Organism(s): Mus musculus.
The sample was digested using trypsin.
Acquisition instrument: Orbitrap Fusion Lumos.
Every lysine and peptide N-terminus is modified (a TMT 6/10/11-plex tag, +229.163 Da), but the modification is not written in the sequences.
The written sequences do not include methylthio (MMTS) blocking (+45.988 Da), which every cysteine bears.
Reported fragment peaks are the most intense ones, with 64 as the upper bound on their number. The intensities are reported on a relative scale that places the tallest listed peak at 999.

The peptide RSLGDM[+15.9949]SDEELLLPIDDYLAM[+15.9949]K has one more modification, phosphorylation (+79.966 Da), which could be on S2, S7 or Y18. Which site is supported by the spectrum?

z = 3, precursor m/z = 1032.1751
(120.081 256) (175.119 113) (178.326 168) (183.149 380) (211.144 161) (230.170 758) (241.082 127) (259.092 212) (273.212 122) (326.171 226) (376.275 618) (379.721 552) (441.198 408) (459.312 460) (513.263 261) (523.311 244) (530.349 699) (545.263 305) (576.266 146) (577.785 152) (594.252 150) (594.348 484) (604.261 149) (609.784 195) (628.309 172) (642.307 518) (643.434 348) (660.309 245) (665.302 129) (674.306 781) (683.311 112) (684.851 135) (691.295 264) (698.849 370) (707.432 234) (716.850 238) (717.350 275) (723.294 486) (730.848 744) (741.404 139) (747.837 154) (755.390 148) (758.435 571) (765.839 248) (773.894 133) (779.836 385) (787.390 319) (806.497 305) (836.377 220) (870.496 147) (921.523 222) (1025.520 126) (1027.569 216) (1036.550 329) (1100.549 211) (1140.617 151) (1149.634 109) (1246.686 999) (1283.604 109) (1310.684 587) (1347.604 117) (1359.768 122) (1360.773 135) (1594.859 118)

The modification is on S7: RSLGDM[+15.9949]S[+79.9663]DEELLLPIDDYLAM[+15.9949]K. Take b5^2 at 379.721 and b5 at 758.435: this evidence fits S7 and not S2. Ion(s) b10^2 at 723.294, b11^2 at 779.836 and y9 at 1310.684: match for S7, no match for Y18.

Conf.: very high
Annotated peaks: intact tag at 230.170; internal PID at 326.171; y1 at 376.275; b5^2 at 379.721; internal PIDD at 441.198; y2-CH4SO at 459.312; y2 at 523.311; y3-CH4SO at 530.349; b8-H3PO4^2 at 545.263; b8^2 at 594.252; y3 at 594.348; internal PIDDY at 604.261; b9-H3PO4^2 at 609.784; y4-CH4SO at 643.434; b10-H3PO4^2 at 674.306; y4 at 707.432; internal PIDDYL at 717.350; b10^2 at 723.294; b11-H3PO4^2 at 730.848; b5-NH3 at 741.404; b5 at 758.435; b11^2 at 779.836; b12-H3PO4^2 at 787.390; y5-CH4SO at 806.497; b12^2 at 836.377; y5 at 870.496; y6-CH4SO at 921.523; y7-CH4SO at 1036.550; y7 at 1100.549; y8-CH4SO at 1149.634; y9-CH4SO at 1246.686; y9 at 1310.684; b10-H3PO4 at 1347.604; y10-CH4SO at 1359.768; y10-CH4SO+i at 1360.773